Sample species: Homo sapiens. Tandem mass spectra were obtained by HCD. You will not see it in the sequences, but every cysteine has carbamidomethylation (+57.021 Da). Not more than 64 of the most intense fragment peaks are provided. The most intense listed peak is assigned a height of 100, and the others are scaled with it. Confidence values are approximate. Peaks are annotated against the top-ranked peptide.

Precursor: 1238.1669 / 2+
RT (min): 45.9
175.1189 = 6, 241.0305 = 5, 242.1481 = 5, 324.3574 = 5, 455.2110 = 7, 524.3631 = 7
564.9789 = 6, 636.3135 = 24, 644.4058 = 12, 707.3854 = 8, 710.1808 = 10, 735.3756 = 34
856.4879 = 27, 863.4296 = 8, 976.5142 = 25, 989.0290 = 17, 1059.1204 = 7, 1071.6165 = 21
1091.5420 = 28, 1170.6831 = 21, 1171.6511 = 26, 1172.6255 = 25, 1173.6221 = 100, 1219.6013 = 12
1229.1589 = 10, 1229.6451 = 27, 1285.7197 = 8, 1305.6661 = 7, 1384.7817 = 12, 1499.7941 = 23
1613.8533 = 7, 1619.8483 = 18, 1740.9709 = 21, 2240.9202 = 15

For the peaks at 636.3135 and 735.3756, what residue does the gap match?
Delta = 99.0621; match: valine (V) (residue mass 99.0684).

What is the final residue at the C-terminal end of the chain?
Arginine (R)

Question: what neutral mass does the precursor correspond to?
2474.319 Da, the result of (m/z minus 1.00728) times 2.

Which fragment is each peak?
y1 +R 175.1189, y6 644.4058, y8 +PD 856.4879, y10 +SK 1071.6165, y11 +V 1170.6831, y12 +D 1285.7197, y13 +V 1384.7817, y14 +D 1499.7941, y16 +QI 1740.9709, y18(2+) +HV 989.0290, b2 +IQ 242.1481, b5 +EQH 636.3135, b6 +V 735.3756, b7 +Q 863.4296, b8 +I 976.5142, b9 +D 1091.5420, b11 +VD 1305.6661, b14 +VSK 1619.8483, b10-H2O 1172.6255, a6 707.3854, prec-H2O(2+) 1229.1589, prec-NH3(2+) 1229.6451

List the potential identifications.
{"IQEQHVQIDVDVSKPDLTAALR": "99%"}

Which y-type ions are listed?
y1, y6, y8, y10, y11, y12, y13, y14, y16 and y18.

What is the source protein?
Vimentin (VIM, P08670), residues 249 to 270.